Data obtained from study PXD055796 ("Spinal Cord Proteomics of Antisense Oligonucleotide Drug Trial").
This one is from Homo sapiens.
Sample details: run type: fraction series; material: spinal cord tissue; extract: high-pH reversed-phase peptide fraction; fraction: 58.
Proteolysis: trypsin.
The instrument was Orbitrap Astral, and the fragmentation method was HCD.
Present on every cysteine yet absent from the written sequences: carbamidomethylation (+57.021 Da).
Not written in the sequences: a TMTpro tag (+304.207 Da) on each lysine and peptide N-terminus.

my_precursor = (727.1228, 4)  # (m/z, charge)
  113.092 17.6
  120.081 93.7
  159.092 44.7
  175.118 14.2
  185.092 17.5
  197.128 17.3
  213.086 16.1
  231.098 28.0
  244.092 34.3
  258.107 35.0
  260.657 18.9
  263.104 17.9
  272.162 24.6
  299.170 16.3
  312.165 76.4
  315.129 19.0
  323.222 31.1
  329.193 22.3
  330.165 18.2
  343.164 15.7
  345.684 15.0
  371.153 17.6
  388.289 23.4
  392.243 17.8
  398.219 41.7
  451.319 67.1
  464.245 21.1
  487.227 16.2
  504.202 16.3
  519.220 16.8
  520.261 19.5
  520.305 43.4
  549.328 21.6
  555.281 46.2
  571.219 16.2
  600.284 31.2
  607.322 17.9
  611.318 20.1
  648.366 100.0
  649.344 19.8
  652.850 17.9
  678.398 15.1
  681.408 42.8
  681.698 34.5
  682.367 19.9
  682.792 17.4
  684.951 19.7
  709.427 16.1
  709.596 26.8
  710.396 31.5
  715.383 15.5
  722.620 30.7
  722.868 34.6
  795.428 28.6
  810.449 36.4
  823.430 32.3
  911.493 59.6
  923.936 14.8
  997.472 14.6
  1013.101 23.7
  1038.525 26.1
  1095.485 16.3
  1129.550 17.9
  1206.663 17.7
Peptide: SQQFDQAADAELSWITETEK [almost certain]
Modifications: only the fixed ones
Formula: C115[13C]14H199N27[15N]4O44
Share of listed intensity explained: 42%
Protein match: Dystonin (DST, Q03001)
Fragment ions: 451.319 [y1], 681.408 [y3], 810.449 [y4], 911.493 [y5], 649.344 [y8²⁺], 1129.550 [y17²⁺], 392.243 [b1], 520.305 [b2], 648.366 [b3], 795.428 [b4], 1038.525 [b6], 722.620 [p-H2O⁴⁺], 722.868 [p-NH3⁴⁺], 258.107 [int. AAD], 315.129 [int. DQA], 330.165 [int. ELS], 519.220 [int. QQFD], 120.081 [immonium F], 159.092 [immonium W]